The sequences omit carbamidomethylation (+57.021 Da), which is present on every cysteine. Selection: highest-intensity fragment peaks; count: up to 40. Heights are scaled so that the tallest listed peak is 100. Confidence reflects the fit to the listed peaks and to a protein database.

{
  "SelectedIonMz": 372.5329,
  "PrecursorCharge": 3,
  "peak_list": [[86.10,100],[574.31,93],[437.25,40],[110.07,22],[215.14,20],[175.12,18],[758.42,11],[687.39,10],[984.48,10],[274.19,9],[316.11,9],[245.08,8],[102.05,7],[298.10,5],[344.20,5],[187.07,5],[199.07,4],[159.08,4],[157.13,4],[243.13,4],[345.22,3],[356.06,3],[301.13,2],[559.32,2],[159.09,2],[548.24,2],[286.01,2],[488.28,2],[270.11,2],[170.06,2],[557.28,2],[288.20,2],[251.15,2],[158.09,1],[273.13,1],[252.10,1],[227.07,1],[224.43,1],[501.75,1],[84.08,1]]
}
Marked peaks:
mz,ion
86.10,imm. L/I
102.05,imm. E
110.07,imm. H
158.09,y1-NH3
159.08,internal DA-CO
175.12,y1
187.07,internal DA
215.14,a2
227.07,internal ED-H2O
243.13,b2
245.08,internal ED
251.15,internal IH
273.13,internal HY-CO
274.19,y2
298.10,internal EDA-H2O
301.13,internal HY
316.11,internal EDA
344.20,y5++
437.25,y3
501.75,y8++
557.28,y4-NH3
574.31,y4
687.39,y5
758.42,y6
984.48,y8-H2O
Interpretation: LEDAIHYVR (prob. 99%)
Mods: none | Calculated mass: 1114.5771 Da | Precursor neutral mass: 1114.577 Da

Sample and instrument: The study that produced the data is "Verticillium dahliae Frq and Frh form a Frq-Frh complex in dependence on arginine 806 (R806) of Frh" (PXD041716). Taxon: Verticillium dahliae JR2. The sample: strain: JR2; material: mycelium; medium: simulated xylem medium; time: 2 days; extract: GFP pull-down eluate. Cleaved with trypsin. Which instrument? Q Exactive HF. Processing: isotope clusters collapsed and converted to charge 1; other peaks left as measured.